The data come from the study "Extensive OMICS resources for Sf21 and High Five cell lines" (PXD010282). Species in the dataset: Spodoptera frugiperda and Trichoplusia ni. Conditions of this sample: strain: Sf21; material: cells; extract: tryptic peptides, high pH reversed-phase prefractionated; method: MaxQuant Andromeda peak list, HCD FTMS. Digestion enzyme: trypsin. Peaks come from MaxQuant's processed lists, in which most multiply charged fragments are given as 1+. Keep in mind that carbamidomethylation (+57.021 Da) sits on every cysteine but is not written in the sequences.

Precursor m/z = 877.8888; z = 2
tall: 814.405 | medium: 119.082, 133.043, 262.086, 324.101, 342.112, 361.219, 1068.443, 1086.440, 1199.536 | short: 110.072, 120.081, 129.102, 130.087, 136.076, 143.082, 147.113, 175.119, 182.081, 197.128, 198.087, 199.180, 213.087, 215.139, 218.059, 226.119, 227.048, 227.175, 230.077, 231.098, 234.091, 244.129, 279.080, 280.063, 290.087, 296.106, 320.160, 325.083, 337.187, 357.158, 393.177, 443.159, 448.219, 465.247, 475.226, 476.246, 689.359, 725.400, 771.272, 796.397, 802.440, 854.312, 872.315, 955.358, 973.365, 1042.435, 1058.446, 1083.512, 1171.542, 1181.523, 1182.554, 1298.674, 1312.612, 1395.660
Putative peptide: GCATEDHTTLLLTCY
Estimated confidence: confident
Not ruled out: none
PTMs: only the fixed ones; Elemental formula: C73H115N19O27S2; Calculated mass: 1753.7651 Da; Precursor mass error: -1.2 ppm; Share of listed intensity explained: 31%; Backbone bonds with an ion: 8 of 14; Termini: one end was not made by the enzyme
Fragment assignments:
ion	m/z
y1	182.081
y2	342.112
y3	443.159
b2	218.059
b7	771.272
b8	872.315
b9	973.365
b11	1199.536
b12	1312.612
y2-H2O	324.101
b8-H2O	854.312
b9-H2O	955.358
b10-H2O	1068.443
b11-H2O	1181.523
b13-H2O	1395.660
a11	1171.542
imm H	110.072
imm C(cam)	133.043
imm Y	136.076